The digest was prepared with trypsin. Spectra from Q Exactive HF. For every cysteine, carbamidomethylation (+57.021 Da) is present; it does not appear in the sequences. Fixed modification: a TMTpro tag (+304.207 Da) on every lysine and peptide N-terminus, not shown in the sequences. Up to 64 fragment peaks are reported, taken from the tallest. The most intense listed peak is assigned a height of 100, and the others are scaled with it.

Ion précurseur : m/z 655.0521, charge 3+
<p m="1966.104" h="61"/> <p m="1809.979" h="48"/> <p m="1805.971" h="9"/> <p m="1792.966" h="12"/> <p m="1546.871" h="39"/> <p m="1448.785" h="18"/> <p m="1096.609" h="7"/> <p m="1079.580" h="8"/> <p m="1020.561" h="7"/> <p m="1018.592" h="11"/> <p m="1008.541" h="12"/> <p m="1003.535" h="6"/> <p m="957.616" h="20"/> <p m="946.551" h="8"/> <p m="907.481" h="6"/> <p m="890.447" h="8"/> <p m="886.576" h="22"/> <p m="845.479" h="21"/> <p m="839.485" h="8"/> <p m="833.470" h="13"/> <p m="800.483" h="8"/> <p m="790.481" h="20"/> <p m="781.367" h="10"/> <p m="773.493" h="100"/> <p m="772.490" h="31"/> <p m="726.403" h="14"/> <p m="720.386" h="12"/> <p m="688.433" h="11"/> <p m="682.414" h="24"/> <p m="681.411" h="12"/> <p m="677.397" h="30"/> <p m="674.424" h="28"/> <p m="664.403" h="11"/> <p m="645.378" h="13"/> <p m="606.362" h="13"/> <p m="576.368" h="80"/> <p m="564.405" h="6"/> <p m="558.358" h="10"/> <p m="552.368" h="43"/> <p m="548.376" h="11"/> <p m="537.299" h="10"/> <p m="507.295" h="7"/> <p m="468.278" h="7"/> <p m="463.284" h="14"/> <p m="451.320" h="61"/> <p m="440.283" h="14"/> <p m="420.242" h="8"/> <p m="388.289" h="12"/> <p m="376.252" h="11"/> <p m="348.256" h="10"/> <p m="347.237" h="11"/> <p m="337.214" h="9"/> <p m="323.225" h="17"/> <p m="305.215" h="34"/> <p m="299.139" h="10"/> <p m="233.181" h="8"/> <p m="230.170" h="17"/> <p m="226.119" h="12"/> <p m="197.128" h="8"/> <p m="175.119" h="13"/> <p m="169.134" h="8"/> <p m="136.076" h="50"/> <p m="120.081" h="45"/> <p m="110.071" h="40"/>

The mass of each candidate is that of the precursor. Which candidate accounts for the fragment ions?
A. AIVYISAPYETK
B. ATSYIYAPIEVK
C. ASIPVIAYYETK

Option C, ASIPVIAYYETK.

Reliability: 0.99
What each peak is:
136.076 imm Y
305.215 tag ion
348.256 a1
376.252 b1
451.320 y1
463.284 b2
548.376 a3
552.368 y2
558.358 b3-H2O
576.368 b3
681.411 y3
772.490 b5